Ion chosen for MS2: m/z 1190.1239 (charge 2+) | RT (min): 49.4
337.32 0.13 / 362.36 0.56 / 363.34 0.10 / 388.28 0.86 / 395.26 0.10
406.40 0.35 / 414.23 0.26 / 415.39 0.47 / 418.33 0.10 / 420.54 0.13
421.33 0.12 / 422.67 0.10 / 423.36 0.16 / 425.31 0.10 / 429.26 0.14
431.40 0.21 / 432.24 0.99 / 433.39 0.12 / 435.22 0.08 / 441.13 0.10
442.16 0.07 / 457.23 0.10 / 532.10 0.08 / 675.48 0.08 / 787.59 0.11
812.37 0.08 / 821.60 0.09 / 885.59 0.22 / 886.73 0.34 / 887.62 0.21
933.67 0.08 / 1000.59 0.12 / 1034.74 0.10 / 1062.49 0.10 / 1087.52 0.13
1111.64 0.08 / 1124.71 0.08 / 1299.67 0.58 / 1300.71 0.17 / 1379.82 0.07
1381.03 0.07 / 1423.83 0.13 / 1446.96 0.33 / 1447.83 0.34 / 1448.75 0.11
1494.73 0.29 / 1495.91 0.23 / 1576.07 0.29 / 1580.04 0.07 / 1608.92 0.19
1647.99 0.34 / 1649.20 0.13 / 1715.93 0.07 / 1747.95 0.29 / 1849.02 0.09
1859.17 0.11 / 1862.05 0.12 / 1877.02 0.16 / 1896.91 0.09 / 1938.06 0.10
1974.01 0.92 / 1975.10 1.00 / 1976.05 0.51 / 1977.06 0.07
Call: (itraq8)-TPETAEFLGEDLLQVEQR
Confidence in the match: 0.99
Runners-up: none in contention
PTMs: an iTRAQ 8-plex tag on the N-terminus
Calculated mass: 2378.2272 Da
Mass error: +2.5 ppm
Explained intensity: 51%
Backbone bonds with an ion: 10 of 17
Observed mass: 2378.233 Da
Matched peaks: b1 406.40 | y3-H2O 414.23 | y3 432.24 | y3 isotope 433.39 | y7 885.59 | b6 933.67 | y8 1000.59 | b7-H2O 1062.49 | y9-H2O 1111.64 | y11 1299.67 | y11 isotope 1300.71 | b10 1379.82 | y12 1446.96 | y12 isotope 1447.83 | b11 1494.73 | b11 isotope 1495.91 | y13 1576.07 | a12 1580.04 | y15 1747.95 | b14 1849.02 | y16 1877.02 | y17 1974.01 | y17 isotope 1975.10

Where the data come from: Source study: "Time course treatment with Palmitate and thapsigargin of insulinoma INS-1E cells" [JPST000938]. The analysed material came from Rattus rattus. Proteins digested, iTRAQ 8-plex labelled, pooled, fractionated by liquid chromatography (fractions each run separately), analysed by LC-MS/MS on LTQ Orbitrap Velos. Sample details: material: INS-1E insulinoma cells; strain: INS-1E. Protein cleavage by trypsin. Note that the data were acquired on LTQ Orbitrap Velos with CID fragmentation. Fragments were measured at unit resolution, so match them within 0.5 m/z.